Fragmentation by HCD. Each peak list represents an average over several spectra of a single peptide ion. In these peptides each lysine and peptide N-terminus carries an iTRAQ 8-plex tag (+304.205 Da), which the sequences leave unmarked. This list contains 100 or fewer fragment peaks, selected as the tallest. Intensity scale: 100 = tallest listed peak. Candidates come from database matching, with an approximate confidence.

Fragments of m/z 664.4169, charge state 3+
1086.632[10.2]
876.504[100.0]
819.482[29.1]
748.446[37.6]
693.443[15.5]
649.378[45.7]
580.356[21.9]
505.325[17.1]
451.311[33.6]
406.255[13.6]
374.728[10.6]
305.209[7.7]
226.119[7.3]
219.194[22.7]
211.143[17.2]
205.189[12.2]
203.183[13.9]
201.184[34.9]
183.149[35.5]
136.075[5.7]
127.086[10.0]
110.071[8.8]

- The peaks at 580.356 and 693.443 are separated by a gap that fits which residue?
  A difference of 113.087 is observed; it matches leucine or isoleucine (L/I), residue mass 113.084.

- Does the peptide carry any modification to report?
  Nope.

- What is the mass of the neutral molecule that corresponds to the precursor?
  1990.229 Da, calculated as (m/z − 1.00728) × 3.

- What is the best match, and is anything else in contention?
  TVSGVAGPLVILEK (0.99)

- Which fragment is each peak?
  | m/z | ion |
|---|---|
| 876.50 | b7 |
| 649.38 | b4 |
| 748.45 | b5 |
| 183.15 | int(PL-28) |
| 451.31 | y1 |
| 819.48 | b6 |
| 580.36 | y2 |
| 211.14 | int(PL) |
| 505.33 | b2 |
| 693.44 | y3 |
| 406.26 | b1 |
| 1086.63 | b9 |
| 305.21 | whole tag |
| 226.12 | int(AGP) |

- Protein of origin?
  V-type proton ATPase subunit B2 (VHA-B2, Q9SZN1), residues 22 to 35.

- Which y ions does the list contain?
  y1, y2 and y3.

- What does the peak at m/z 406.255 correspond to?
  The peak at m/z 406.255 is the ion b1, which here means the first residue (T), charge 1+.

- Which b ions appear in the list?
  b1, b2, b4, b5, b6, b7 and b9.